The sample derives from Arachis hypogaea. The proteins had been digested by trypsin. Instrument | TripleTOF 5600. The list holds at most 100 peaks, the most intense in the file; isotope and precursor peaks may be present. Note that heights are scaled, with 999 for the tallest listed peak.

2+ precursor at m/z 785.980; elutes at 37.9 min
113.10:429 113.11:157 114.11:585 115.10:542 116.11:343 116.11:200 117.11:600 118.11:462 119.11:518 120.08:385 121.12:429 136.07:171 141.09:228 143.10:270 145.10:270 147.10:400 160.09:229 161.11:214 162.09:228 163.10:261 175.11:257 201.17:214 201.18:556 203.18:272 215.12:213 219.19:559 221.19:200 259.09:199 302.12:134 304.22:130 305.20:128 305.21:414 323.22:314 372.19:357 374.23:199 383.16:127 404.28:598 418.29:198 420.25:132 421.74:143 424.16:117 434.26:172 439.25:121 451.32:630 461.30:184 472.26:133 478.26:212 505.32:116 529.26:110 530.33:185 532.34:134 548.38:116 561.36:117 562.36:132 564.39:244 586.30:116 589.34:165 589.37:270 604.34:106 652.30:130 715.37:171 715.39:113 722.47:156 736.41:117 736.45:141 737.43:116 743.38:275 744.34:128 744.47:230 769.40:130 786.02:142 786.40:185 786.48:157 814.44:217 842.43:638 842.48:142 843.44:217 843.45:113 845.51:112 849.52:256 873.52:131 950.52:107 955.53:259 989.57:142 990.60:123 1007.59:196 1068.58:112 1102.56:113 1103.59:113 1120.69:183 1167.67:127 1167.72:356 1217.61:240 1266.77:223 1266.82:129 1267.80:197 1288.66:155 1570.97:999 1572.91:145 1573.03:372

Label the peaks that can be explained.
| m/z | ion |
|---|---|
| 451.32 | y1 |
| 564.39 | y2 |
| 722.47 | y4 |
| 418.29 | y5++ |
| 1167.72 | y9 |
| 404.28 | b1 |
| 461.30 | b2 |
| 589.37 | b4 |
| 849.52 | b6 |
| 1007.59 | b8 |
| 1120.69 | b9 |
| 989.57 | b8-H2O |
| 113.10 | reporter ion |
| 113.11 | reporter ion |
| 114.11 | reporter ion |
| 115.10 | reporter ion |
| 116.11 | reporter ion |
| 116.11 | reporter ion |
| 117.11 | reporter ion |
| 118.11 | reporter ion |
| 119.11 | reporter ion |
| 121.12 | reporter ion |

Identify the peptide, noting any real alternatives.
* (itraq8)-VGGAFLSALK(itraq8), confident, 99%

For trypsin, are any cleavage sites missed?
No site was missed.